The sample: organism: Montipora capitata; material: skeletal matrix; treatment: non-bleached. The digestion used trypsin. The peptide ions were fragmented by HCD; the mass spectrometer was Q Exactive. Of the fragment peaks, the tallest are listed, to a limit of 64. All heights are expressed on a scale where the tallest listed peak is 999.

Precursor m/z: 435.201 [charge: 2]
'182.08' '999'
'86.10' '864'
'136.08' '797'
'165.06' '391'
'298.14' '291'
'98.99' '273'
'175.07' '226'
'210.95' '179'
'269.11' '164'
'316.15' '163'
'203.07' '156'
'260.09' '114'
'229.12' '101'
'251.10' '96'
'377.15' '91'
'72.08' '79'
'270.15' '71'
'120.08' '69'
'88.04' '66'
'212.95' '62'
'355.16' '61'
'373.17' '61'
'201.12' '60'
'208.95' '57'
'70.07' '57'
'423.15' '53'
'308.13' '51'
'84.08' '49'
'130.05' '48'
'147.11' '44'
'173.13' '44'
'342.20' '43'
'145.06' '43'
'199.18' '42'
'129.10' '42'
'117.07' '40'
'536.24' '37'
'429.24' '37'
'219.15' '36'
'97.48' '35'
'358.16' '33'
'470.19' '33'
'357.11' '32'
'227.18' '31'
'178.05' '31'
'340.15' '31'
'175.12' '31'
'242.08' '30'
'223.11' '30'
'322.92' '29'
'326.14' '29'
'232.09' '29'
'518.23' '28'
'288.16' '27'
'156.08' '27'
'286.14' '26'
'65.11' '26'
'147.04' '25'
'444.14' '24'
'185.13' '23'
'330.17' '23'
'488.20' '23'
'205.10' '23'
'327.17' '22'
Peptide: DSILDGSY
Chance of being right: 99%
Runners-up: n/a
Molecular formula: C37H56N8O16; Monoisotopic mass: 868.3814 Da; Matched intensity: 68%; Bonds covered: 6 of 7; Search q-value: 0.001; Neutral mass: 868.387 Da; Peptide ends: one end was not made by the enzyme; Order not shown by the fragments: D1-S2
Interpreted peaks:
* 182.08 = y1
* 86.10 = imm. L/I
* 136.08 = imm. Y
* 298.14 = b3-H2O
* 175.07 = a2
* 269.11 = y2
* 316.15 = b3
* 203.07 = b2
* 260.09 = int. DGS
* 229.12 = int. LD
* 251.10 = y2-H2O
* 88.04 = a1
* 373.17 = int. LDGS
* 201.12 = int. SI
* 423.15 = y4-H2O
* 308.13 = y3-H2O
* 173.13 = int. SI-CO
* 342.20 = int. ILD
* 145.06 = int. GS
* 199.18 = int. IL-CO
* 117.07 = int. GS-CO
* 536.24 = y5-H2O
* 429.24 = b4
* 227.18 = int. IL
* 242.08 = int. DGS-H2O
* 326.14 = y3
* 288.16 = a3
* 286.14 = int. LDG